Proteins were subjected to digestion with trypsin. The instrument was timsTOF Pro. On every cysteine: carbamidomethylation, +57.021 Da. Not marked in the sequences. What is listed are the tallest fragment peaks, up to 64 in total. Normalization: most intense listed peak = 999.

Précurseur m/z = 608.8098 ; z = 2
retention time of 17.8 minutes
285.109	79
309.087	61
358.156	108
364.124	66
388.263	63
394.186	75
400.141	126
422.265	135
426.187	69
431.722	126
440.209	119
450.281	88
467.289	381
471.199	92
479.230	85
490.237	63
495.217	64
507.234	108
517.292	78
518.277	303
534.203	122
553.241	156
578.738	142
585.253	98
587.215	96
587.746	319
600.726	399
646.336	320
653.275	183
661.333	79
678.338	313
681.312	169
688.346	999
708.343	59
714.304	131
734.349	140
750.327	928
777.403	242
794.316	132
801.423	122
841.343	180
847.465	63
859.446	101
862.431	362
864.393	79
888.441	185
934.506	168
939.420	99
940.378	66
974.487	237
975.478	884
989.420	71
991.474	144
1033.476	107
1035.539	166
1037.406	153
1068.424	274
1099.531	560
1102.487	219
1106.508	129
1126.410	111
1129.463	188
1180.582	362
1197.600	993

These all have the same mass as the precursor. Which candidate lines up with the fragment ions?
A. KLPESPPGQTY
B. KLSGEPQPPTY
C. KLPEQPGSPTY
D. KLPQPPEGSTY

Option D. Per candidate, the matched b and y ions number 3 for A, 3 for B, 3 for C and 7 for D.

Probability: 99%
Assignments:
* 653.275 = y6
* 750.327 = y7
* 467.289 = b4
* 847.465 = b8
* 934.506 = b9
* 1035.539 = b10
* 518.277 = b10²⁺